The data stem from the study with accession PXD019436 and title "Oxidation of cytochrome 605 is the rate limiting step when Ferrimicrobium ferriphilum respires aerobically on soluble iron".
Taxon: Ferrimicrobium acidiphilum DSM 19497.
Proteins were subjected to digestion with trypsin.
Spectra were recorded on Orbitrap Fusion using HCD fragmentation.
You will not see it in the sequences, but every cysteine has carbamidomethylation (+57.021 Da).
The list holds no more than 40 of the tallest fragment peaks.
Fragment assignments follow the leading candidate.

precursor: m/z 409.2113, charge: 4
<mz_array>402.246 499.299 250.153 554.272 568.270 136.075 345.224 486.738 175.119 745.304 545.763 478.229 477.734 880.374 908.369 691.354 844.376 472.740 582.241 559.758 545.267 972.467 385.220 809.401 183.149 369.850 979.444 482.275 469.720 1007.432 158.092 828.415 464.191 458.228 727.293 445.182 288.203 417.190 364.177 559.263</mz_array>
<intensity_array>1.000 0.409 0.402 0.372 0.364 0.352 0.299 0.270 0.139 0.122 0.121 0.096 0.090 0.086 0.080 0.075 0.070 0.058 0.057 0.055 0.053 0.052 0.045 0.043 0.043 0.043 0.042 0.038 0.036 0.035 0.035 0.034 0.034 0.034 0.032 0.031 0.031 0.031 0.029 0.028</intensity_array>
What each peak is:
- immonium Y, 136.075
- y1-NH3, 158.092
- y1, 175.119
- y5(2+), 250.153
- y2, 288.203
- y3, 345.224
- y4-NH3, 385.220
- y4, 402.246
- int. HSGY, 445.182
- b7(2+), 458.228
- int. YYH, 464.191
- b8-H2O(2+), 477.734
- b8-NH3(2+), 478.229
- y5-NH3, 482.275
- b8(2+), 486.738
- y5, 499.299
- b9-H2O(2+), 559.263
- b9-NH3(2+), 559.758
- b9(2+), 568.270
- b5, 691.354
- b6, 828.415
- b8, 972.467
Sequence: KVYYHHSGYPGGLR
Assignment confidence: secure, 99%
Other possibilities: -
Theoretical neutral mass: 1632.8161 Da
Precursor error: -0.0 ppm
Share of listed intensity explained: 74%
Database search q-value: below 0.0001
From protein: Large ribosomal subunit protein uL13 (rplM, A0A0D8FX70)
Position in protein: 72-85
Neutral mass: 1632.816 Da